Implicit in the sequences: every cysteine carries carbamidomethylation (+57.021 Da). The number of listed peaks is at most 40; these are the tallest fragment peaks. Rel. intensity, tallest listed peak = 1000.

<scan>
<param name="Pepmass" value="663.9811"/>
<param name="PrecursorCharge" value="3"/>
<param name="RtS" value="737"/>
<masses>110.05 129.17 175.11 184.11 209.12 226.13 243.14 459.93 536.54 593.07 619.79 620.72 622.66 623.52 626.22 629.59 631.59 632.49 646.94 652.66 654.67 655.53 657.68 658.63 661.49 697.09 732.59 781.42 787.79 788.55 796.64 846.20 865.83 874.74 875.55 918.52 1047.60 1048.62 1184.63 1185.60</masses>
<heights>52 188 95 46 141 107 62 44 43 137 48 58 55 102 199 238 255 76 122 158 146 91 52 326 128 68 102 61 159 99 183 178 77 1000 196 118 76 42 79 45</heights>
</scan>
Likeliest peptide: NKGVQAAHHEHEFQSDR
Certainty: 0.99
Modifications: none
Elemental formula: C83H124N30O28
Monoisotopic mass: 1988.9201 Da
Share of listed intensity explained: 51%
Cleavages seen: 11 of 16
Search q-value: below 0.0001
Residues whose order the peaks leave open: A7-H8, E12-D16
Ion assignments: 110.05 is immonium H, 175.11 is y1, 226.13 is b2-NH3, 243.14 is b2, 459.93 is y7^2, 593.07 is y9^2, 626.22 is y16^3, 697.09 is y11^2, 732.59 is y12^2, 781.42 is y6, 787.79 is y13-H2O^2 or y13-NH3^2, 796.64 is y13^2, 846.20 is y14^2, 874.74 is y15^2, 918.52 is y7, 1047.60 is y8, 1048.62 is y8 M+1, 1184.63 is y9, 1185.60 is y9 M+1

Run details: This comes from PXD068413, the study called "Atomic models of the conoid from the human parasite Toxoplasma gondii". The sample was prepared from Toxoplasma gondii. The proteins had been digested by trypsin. Instrument | Orbitrap Eclipse. Fragment masses are of low resolution, good to about 0.5 m/z.